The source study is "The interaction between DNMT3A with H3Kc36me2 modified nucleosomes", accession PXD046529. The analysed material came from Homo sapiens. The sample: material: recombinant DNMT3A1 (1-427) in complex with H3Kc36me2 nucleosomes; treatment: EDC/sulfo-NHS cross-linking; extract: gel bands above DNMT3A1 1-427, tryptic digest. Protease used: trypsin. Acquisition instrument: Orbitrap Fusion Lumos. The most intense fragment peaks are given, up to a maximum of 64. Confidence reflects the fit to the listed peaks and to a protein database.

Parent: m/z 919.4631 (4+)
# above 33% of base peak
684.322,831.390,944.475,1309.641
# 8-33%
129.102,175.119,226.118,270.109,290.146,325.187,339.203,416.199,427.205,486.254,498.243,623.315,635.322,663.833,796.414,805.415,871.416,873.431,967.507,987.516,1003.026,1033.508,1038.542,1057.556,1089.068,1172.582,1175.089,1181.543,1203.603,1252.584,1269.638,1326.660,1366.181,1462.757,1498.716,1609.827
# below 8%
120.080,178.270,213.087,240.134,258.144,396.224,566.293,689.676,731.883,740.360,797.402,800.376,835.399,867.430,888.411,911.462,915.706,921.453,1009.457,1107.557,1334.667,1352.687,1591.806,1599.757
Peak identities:
120.080 immonium F
129.102 a1
175.119 y1
213.087 internal PD
226.118 internal PQ
240.134 b2-H2O
258.144 b2
270.109 internal DGP
290.146 y2
325.187 internal PQV
339.203 b3-H2O
396.224 internal PQVA
416.199 y6++
427.205 y3
486.254 b4
498.243 y4
623.315 b5
635.322 y10++
663.833 y11++
684.322 y5
731.883 b12++
796.414 b13-H2O++
800.376 y14++
805.415 b13++
831.390 y6
835.399 b7
871.416 y16++
873.431 b24+++
944.475 y7
967.507 b16++
1003.026 b17++
1033.508 y19++
1038.542 b18++
1057.556 y8
1089.068 b19++
1172.582 y9
1175.089 b21++
1203.603 b22++
1269.638 y10
1309.641 b24++
1326.660 y11
1334.667 b11
1366.181 b25++
1462.757 b12
1498.716 y13
1591.806 b13-H2O
1599.757 y14
1609.827 b13
Match: [+57.0215]-VTVEHPDKLEEKFPQVAATGDGPDIIFWAHDR
Reliability: uncertain
Measured neutral mass: 3673.823 Da